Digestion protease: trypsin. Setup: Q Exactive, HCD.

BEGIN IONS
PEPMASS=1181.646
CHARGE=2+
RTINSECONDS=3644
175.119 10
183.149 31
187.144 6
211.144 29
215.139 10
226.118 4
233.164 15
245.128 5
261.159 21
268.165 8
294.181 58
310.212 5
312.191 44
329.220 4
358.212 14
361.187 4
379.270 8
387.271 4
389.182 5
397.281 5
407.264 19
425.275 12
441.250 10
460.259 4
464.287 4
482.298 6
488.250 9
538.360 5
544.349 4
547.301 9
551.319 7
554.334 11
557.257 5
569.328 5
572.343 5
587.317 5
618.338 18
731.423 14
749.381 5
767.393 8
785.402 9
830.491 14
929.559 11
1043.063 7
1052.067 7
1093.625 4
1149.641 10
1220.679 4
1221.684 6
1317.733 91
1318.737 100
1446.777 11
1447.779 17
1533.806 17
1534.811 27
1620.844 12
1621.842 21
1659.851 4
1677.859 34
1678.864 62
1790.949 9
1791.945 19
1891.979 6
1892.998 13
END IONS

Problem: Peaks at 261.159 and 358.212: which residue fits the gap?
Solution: That is a gap of 97.053, so it matches proline (P) (residue mass 97.053).

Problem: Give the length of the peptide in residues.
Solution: Peptide length = 22 residues.

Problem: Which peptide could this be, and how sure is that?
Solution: IFPLTLGSSEPAGYVVIAC[Carbamidomethyl]LVR (99%)

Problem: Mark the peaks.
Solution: 175.119 = y1, 226.118 = internal-PAG, 233.164 = a2, 261.159 = b2, 294.181 = internal-PLT-H2O, 312.191 = internal-PLT, 358.212 = b3, 387.271 = y3, 389.182 = internal-PAGY, 425.275 = internal-PLTL, 482.298 = internal-PLTLG, 488.250 = internal-PAGYV, 544.349 = a5, 547.301 = y4, 554.334 = b5-H2O, 569.328 = internal-PLTLGS, 572.343 = b5, 587.317 = internal-PAGYVV, 618.338 = y5, 731.423 = y6, 830.491 = y7, 929.559 = y8, 1043.063 = y20-NH3^2, 1149.641 = y10, 1220.679 = y11, 1221.684 = y11+i, 1317.733 = y12, 1318.737 = y12+i, 1446.777 = y13, 1447.779 = y13+i, 1533.806 = y14, 1534.811 = y14+i, 1620.844 = y15, 1621.842 = y15+i, 1659.851 = y16-H2O, 1677.859 = y16, 1678.864 = y16+i, 1790.949 = y17, 1791.945 = y17+i, 1891.979 = y18, 1892.998 = y18+i

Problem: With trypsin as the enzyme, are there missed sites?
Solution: Zero missed sites.

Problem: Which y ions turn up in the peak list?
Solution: y1, y3, y4, y5, y6, y7, y8, y10, y11, y12, y13, y14, y15, y16, y17 and y18.

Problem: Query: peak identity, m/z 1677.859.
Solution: Assignment for m/z 1677.859: y16, i.e. the last 16 residues (GSSEPAGYVVIACLVR), charge 1+.